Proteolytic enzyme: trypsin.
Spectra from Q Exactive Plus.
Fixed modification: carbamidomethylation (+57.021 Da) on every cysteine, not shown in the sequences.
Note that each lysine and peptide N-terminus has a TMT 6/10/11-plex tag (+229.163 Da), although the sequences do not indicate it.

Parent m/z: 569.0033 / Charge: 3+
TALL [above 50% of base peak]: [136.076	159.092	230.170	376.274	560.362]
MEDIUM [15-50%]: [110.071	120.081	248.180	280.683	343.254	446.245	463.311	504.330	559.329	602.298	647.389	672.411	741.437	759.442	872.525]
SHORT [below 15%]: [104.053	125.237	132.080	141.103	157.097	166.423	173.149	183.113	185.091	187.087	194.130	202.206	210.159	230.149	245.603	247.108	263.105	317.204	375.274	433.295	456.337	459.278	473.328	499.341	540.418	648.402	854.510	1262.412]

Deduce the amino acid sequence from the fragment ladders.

The precursor ion (m/z 569.0033, charge 3+) has a neutral mass of 1703.988 Da.

y ladder as read from the C-terminus, with water plus a proton (19.018) as the base:
y1 376.274: +357.256 = K(+229.16)
y2 463.311: +87.037 = S
y3 560.362: +97.051 = P
y4 647.389: +87.027 = S
Delta mass, final y ion to intact peptide (MH+): 1057.61 = a gap that this step does not resolve

b series (read from the N-terminus; start 1.007, a proton):
b1 317.204: +316.197 = S with the terminal +229.16
b2 446.245: +129.041 = E
b3 559.329: +113.084 = L/I
b4 672.411: +113.082 = L/I
b5 759.442: +87.031 = S
b6 872.525: +113.083 = L/I

Joining the ladders at b 872.525 and y 647.389: 186.09 = W

Answer: the peptide is SEILSLWSPSK, with calculated mass 1703.986 Da. Telling L from I takes more than these masses.

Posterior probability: 99%
Labelled peaks: 157.097 = SP-CO internal, 159.092 = immonium W, 185.091 = SP internal, 230.170 = intact tag, 280.683 = y3^2, 317.204 = b1, 376.274 = y1, 446.245 = b2, 463.311 = y2, 559.329 = b3, 560.362 = y3, 647.389 = y4, 672.411 = b4, 741.437 = b5-H2O, 759.442 = b5, 854.510 = b6-H2O, 872.525 = b6